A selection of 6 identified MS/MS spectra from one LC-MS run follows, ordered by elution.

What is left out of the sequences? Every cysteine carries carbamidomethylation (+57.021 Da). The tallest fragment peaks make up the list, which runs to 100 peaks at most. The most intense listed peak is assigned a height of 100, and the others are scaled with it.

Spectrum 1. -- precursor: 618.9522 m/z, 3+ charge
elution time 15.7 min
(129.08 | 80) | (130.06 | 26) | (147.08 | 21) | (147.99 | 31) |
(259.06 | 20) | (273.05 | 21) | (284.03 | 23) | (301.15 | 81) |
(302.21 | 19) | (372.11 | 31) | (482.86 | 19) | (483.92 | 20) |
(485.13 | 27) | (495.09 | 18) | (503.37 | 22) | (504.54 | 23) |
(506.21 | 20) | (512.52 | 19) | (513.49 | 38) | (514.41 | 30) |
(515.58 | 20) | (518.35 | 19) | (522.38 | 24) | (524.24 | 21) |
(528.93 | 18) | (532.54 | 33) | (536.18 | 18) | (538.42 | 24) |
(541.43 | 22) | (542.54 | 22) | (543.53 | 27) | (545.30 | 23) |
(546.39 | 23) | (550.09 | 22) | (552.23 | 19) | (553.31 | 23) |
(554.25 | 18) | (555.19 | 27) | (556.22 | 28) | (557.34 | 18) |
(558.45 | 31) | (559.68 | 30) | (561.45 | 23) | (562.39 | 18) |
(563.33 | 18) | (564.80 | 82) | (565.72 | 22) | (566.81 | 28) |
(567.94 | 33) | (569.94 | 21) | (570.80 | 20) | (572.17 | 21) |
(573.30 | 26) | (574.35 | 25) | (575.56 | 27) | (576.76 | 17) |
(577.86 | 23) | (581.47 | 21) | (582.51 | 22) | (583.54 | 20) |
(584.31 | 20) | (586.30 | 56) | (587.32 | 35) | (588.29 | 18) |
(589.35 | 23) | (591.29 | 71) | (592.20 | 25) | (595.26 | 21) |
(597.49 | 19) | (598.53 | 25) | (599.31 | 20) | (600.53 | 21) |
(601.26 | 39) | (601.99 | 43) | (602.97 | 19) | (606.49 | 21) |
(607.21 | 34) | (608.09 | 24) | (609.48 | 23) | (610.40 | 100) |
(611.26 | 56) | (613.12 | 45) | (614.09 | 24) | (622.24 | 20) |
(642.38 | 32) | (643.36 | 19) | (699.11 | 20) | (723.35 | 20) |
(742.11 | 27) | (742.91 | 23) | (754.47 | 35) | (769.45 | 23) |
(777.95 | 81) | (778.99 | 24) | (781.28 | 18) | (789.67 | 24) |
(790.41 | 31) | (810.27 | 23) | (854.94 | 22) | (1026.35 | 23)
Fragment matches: 147.08 is y1; 485.13 is y5; 622.24 is y6; 723.35 is y7; 810.27 is y8; 1026.35 is y10; 607.21 is y12(2+); 642.38 is y13(2+); 699.11 is y14(2+); 777.95 is y16(2+); 564.80 is y17(3+); 301.15 is b2; 372.11 is b3; 572.17 is b5; 566.81 is b11(2+); 854.94 is b17(2+); 129.08 is y1-H2O; 273.05 is a2; 613.12 is p-H2O(3+)
Match: YHASLAGESESTHSGHGK, 0.99
Source protein: C2 domain-containing protein (A0A913YG55); Residues: 1290-1307; Residues the ladder does not order: G7-E8, S9-E10, S14-G17

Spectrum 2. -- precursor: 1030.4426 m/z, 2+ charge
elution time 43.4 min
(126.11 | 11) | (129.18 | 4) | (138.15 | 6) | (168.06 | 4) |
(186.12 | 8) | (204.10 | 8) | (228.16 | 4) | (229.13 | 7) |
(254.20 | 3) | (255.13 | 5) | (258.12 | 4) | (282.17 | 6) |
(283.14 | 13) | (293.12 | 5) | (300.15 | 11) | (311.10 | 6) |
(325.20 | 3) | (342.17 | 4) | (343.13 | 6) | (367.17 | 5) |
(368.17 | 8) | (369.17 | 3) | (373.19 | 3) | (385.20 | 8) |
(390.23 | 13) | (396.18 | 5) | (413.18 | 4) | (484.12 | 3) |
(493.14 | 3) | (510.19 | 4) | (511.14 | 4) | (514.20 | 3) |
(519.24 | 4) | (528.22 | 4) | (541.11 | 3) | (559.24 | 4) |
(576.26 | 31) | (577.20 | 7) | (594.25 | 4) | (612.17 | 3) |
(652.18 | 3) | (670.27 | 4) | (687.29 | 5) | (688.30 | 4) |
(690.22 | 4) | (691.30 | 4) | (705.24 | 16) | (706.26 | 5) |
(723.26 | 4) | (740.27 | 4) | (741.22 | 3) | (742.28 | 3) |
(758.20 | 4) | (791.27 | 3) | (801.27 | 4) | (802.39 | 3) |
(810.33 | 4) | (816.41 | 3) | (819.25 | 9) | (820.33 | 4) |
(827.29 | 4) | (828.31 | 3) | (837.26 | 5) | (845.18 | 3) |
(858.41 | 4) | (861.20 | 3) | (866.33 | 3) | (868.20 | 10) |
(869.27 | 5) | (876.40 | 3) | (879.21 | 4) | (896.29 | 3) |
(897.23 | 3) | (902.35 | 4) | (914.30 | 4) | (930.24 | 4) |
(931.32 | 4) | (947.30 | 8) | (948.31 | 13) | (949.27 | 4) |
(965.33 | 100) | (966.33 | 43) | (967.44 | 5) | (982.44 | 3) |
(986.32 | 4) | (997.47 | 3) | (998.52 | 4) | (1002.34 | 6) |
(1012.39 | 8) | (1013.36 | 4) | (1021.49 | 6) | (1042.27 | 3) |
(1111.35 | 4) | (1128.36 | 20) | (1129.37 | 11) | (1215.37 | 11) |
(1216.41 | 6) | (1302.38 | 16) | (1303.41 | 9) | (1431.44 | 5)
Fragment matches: 390.23 is y3; 519.24 is y4; 576.26 is y5; 705.24 is y6; 868.20 is y7; 965.33 is y8; 1128.36 is y9; 1215.37 is y10; 1302.38 is y11; 1431.44 is y12; 186.12 is b2; 300.15 is b4; 413.18 is b5; 528.22 is b6; 758.20 is b8; 845.18 is b9; 258.12 is y2-H2O; 373.19 is y3-NH3; 559.24 is y5-NH3; 687.29 is y6-H2O; 947.30 is y8-H2O; 948.31 is y8-NH3; 1111.35 is y9-NH3; 168.06 is b2-H2O; 282.17 is b4-H2O; 283.14 is b4-NH3; 396.18 is b5-NH3; 510.19 is b6-H2O; 612.17 is b7-NH3; 740.27 is b8-H2O; 827.29 is b9-H2O; 914.30 is b10-H2O; 385.20 is a5; 577.20 is y5 iso1; 706.26 is y6 iso1; 869.27 is y7 iso1; 949.27 is y8-NH3 iso1; 966.33 is y8 iso1; 1129.37 is y9 iso1; 1216.41 is y10 iso1; 1303.41 is y11 iso1
Match: ANGGIDTESSYPYEGENEK, 0.99
Source protein: Cathepsin L (A0A913XI18); Residues: 193-211; Residues the ladder does not order: A1-N2, N17-K19

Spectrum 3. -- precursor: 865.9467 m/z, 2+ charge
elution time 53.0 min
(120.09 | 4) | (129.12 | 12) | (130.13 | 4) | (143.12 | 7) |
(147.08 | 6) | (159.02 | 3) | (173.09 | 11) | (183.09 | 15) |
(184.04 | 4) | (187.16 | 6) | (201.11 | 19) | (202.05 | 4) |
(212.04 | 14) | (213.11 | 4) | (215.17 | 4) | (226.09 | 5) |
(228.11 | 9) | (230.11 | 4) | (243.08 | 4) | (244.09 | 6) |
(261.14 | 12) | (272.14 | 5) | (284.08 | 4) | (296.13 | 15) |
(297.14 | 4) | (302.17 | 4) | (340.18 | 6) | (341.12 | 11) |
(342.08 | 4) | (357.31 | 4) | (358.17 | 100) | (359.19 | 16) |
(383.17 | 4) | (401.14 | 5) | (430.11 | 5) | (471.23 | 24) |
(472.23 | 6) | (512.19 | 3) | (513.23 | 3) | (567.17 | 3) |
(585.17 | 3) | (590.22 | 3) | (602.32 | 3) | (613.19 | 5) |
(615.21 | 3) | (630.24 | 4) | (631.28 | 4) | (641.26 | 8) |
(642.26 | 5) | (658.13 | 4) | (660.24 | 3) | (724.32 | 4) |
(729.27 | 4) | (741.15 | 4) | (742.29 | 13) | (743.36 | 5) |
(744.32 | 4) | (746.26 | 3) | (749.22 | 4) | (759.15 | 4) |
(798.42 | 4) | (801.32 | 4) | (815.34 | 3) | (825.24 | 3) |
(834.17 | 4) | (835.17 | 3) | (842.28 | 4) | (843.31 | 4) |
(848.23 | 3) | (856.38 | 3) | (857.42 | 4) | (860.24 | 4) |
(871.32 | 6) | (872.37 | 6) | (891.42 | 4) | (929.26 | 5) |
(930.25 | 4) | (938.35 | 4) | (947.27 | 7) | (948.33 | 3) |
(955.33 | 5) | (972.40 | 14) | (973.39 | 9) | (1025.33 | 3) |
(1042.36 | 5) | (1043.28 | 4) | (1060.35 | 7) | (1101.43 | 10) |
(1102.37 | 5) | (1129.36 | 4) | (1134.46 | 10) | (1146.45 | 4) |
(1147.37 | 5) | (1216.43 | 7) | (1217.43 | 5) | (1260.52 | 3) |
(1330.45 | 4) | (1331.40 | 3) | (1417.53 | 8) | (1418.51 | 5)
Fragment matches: 147.08 is y1; 261.14 is y2; 358.17 is y3; 471.23 is y4; 641.26 is y6; 742.29 is y7; 871.32 is y8; 972.40 is y9; 1101.43 is y10; 1216.43 is y11; 1330.45 is y12; 1417.53 is y13; 201.11 is b2; 401.14 is b4; 630.24 is b6; 759.15 is b7; 860.24 is b8; 1147.37 is b11; 1260.52 is b12; 129.12 is y1-H2O; 243.08 is y2-H2O; 244.09 is y2-NH3; 341.12 is y3-NH3; 724.32 is y7-H2O; 183.09 is b2-H2O; 296.13 is b3-H2O; 383.17 is b4-H2O; 613.19 is b6-NH3; 741.15 is b7-H2O; 842.28 is b8-H2O; 1129.36 is b11-H2O; 173.09 is a2; 359.19 is y3 iso1; 472.23 is y4 iso1; 743.36 is y7 iso1; 973.39 is y9 iso1; 1102.37 is y10 iso1; 1217.43 is y11 iso1; 1331.40 is y12 iso1; 1418.51 is y13 iso1
Match: VTLSNDETETGIIPNK, 0.99
Source protein: Tight junction protein ZO-1-like (A0A913X555); Residues: 821-836; Residues the ladder does not order: V1-T2

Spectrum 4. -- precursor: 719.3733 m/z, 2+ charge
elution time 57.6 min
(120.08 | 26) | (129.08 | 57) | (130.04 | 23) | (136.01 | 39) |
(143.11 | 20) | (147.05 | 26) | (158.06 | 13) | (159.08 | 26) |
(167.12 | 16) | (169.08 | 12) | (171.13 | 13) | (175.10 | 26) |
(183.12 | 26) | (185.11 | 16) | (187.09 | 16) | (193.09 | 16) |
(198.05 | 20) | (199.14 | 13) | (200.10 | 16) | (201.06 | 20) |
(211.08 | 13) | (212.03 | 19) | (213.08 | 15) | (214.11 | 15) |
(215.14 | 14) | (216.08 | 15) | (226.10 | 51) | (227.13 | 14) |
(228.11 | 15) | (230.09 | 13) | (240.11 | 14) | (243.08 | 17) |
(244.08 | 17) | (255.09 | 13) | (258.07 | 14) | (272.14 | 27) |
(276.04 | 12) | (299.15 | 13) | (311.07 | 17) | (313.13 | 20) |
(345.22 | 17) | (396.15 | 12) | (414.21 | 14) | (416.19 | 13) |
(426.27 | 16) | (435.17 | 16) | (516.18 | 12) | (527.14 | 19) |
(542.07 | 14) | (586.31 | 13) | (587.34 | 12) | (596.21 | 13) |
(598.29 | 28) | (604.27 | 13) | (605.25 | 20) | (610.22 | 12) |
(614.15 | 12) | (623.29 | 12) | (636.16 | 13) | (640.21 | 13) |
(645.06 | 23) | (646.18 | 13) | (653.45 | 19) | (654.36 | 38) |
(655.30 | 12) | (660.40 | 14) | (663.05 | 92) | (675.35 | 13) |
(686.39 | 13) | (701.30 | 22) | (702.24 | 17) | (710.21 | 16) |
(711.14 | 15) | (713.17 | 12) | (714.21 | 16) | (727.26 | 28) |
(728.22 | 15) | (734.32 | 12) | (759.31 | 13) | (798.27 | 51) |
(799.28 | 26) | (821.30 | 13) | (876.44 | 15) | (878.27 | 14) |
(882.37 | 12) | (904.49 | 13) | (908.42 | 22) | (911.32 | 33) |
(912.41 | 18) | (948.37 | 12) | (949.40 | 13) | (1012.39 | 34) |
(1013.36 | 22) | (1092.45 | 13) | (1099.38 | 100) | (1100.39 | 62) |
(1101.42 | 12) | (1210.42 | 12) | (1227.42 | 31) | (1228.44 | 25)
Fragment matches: 175.10 is y1; 272.14 is y2; 435.17 is y3; 598.29 is y4; 727.26 is y5; 798.27 is y6; 911.32 is y7; 1012.39 is y8; 1099.38 is y9; 1227.42 is y10; 663.05 is y11(2+); 211.08 is b2; 426.27 is b4; 527.14 is b5; 640.21 is b6; 255.09 is y2-NH3; 193.09 is b2-H2O; 623.29 is b6-NH3; 183.12 is a2; 311.07 is a3; 136.01 is Y immonium; 728.22 is y5 iso1; 799.28 is y6 iso1; 912.41 is y7 iso1; 1013.36 is y8 iso1; 1100.39 is y9 iso1; 1228.44 is y10 iso1
Match: IPQSTLAEYYPR, 0.99
Source protein: Vacuolar proton pump subunit B (A0A913X813); Residues: 501-512; Residues the ladder does not order: none

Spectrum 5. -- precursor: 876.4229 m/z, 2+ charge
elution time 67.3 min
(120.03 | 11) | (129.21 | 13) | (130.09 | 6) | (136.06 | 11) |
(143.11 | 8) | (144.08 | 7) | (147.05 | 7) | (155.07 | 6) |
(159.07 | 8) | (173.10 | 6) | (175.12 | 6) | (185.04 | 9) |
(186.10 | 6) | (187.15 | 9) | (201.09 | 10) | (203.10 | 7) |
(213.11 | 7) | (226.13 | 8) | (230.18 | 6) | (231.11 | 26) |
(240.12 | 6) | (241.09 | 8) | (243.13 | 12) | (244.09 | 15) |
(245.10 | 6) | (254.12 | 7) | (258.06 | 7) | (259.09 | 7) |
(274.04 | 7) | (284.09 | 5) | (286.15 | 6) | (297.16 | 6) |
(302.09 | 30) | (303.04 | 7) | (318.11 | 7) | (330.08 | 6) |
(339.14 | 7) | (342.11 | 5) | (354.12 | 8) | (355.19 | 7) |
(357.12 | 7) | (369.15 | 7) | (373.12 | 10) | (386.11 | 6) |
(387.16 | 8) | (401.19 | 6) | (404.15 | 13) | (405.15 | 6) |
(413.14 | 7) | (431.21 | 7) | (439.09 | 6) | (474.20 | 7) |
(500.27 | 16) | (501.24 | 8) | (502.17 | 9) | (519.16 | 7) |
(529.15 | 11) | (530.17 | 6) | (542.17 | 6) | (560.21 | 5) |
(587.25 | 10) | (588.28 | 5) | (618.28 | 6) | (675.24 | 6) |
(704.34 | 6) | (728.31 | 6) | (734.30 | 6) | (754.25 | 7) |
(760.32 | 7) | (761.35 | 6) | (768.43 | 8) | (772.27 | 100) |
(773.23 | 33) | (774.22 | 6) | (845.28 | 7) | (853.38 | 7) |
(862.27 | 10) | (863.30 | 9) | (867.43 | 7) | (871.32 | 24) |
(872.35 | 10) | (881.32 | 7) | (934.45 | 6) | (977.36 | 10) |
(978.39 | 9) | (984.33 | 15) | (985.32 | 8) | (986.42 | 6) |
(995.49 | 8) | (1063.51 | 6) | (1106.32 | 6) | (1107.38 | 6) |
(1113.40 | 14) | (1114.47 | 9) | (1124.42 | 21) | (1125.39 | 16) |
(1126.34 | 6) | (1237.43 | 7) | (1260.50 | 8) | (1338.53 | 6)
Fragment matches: 147.05 is y1; 244.09 is y2; 404.15 is y3; 519.16 is y4; 618.28 is y5; 675.24 is y6; 772.27 is y7; 871.32 is y8; 984.33 is y9; 1113.40 is y10; 1260.50 is y11; 318.11 is b3; 768.43 is b7; 881.32 is b8; 226.13 is y2-H2O; 386.11 is y3-H2O; 502.17 is y4-NH3; 754.25 is y7-H2O; 474.20 is b5-H2O; 143.11 is a2; 120.03 is F immonium; 773.23 is y7 iso1; 872.35 is y8 iso1; 985.32 is y9 iso1; 1114.47 is y10 iso1
Match: LGM[+15.9949]SSFELVPGVDCPK, 0.99
Source protein: Amine oxidase (A0A913XCM1); Residues: 427-442; Residues the ladder does not order: L1-M3

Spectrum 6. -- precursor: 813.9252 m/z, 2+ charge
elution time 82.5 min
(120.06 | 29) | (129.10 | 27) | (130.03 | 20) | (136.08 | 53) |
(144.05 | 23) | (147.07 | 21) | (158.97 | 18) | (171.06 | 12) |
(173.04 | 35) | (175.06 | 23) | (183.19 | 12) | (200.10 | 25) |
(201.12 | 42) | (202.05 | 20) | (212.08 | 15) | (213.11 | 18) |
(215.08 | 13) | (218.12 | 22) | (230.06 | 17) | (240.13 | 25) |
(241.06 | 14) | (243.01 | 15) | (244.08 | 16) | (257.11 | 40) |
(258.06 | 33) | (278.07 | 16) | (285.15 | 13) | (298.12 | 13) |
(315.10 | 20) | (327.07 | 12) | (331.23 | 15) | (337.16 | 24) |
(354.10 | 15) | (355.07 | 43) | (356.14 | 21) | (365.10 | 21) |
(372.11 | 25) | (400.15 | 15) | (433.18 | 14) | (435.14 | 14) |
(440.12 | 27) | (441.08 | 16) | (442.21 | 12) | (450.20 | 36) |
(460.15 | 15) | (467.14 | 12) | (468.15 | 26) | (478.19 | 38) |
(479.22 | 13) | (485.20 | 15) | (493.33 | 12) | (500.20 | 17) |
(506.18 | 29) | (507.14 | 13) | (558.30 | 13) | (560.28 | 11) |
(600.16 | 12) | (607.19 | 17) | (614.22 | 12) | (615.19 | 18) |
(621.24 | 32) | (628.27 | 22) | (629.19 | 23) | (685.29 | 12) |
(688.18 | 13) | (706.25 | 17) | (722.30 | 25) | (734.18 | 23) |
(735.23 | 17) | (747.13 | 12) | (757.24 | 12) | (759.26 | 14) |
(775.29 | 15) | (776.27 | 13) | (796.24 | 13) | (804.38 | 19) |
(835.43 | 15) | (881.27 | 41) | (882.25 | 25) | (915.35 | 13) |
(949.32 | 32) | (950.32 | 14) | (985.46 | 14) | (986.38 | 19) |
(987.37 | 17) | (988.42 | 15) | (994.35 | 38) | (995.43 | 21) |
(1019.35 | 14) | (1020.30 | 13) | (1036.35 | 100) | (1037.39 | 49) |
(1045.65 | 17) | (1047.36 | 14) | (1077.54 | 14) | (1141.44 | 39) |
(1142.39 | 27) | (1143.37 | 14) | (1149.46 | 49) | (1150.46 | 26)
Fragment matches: 147.07 is y1; 218.12 is y2; 331.23 is y3; 607.19 is y5; 722.30 is y6; 835.43 is y7; 949.32 is y8; 1036.35 is y9; 685.29 is y12(2+); 201.12 is b2; 315.10 is b4; 200.10 is y2-H2O; 240.13 is b3-H2O; 460.15 is b5-H2O; 775.29 is b8-NH3; 173.04 is a2; 230.06 is a3; 450.20 is a5; 478.19 is y4 or b5; 1149.46 is y10 or b11; 120.06 is F immonium; 136.08 is Y immonium; 950.32 is y8 iso1; 1037.39 is y9 iso1
Match: LSGGYLSNLDEFIAK, 0.99
Residues the ladder does not order: L1-S2, Y5-L6, E11-F12

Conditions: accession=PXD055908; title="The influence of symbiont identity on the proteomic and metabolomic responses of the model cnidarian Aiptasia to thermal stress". Organism of origin: Exaiptasia diaphana. Sample details: material: host tissue fraction (symbionts removed). Proteins were proteolysed with trypsin. Acquired on Orbitrap Fusion Lumos with HCD. The fragment scans are low resolution (about ±0.5 m/z).